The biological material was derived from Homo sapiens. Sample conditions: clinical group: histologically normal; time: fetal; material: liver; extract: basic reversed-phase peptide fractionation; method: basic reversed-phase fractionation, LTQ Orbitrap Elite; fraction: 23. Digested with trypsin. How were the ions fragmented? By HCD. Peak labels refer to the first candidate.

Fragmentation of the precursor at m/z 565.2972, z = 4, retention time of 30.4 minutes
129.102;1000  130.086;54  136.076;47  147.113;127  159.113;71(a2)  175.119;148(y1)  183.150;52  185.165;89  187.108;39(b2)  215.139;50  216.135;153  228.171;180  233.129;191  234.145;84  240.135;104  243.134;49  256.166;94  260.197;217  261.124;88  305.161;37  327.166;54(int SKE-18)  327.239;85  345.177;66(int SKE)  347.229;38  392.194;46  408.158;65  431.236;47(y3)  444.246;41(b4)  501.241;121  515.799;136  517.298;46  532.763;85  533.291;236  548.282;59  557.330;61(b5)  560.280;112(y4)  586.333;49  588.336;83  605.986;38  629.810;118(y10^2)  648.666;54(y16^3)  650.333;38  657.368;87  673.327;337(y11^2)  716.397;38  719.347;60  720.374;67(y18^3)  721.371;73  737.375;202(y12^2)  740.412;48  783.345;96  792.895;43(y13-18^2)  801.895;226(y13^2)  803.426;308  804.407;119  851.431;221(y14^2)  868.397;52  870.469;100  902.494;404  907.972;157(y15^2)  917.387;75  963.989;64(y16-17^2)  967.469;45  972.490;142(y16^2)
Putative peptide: VSKELVEKSEAVRQDEQQR, 99%
Modified residues: none | Calculated mass: 2257.1662 Da | Share of listed intensity explained: 30% | Protein: Ribosome-binding protein 1 (RRBP1, Q9P2E9)